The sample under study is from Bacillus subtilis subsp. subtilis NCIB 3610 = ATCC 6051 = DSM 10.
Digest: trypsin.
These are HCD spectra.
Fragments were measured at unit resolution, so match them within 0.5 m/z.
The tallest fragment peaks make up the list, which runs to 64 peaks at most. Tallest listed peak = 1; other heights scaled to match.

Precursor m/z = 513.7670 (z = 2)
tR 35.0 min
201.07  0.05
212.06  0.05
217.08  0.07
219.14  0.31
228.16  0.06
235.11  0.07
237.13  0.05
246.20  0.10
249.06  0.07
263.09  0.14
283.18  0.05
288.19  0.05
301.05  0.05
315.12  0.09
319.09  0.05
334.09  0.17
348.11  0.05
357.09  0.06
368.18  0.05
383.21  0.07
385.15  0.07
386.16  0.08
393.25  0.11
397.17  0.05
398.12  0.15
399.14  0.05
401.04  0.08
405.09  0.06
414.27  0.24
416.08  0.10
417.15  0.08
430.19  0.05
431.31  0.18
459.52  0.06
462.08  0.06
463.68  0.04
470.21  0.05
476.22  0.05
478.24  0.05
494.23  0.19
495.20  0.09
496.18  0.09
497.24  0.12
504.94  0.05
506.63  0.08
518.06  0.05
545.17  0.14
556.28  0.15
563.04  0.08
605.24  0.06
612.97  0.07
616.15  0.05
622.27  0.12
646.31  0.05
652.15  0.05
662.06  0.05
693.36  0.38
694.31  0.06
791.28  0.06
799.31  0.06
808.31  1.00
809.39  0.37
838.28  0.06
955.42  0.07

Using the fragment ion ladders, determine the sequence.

The precursor at m/z 513.7670 with charge 2+ has a neutral mass of 1025.519 Da.

From the C-terminus, the y series, with water plus one proton (19.018) as its origin:
y2 246.20: +227.18 = a gap that may be A + R, or K/Q + V, or L/I + N (this step gives no order)
y3 393.25: +147.05 = F
y4 494.23: +100.98 = T
y5 622.27: +128.04 = K/Q
y6 693.36: +71.09 = A
y7 808.31: +114.95 = D
y8 955.42: +147.11 = F
Delta (MH+ - last y): 71.11 = A

b series, reading in from the N-terminus, initial value a proton (1.007):
b2 219.14: +218.13 = a gap that may be A + F, or A + M(+15.99), or M + S (this step gives no order)
b3 334.09: +114.95 = D
b4 405.09: +71.00 = A

Sequence with mass gaps: AFDA(K/Q)TF<227.18>.

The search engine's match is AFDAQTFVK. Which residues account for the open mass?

VK weighs 227.163, for the gap of 227.18.
Calculated mass 1025.518 Da; observed 1025.519 Da.

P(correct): 99%
Peak annotations: 201.07 -> b2-H2O, 219.14 -> b2, 228.16 -> y2-H2O, 246.20 -> y2, 334.09 -> b3, 393.25 -> y3, 405.09 -> b4, 476.22 -> y4-H2O, 478.24 -> y8²⁺, 494.23 -> y4, 495.20 -> y4 isotope, 605.24 -> y5-NH3, 616.15 -> b6-H2O, 622.27 -> y5, 693.36 -> y6, 694.31 -> y6 isotope, 808.31 -> y7, 809.39 -> y7 isotope, 955.42 -> y8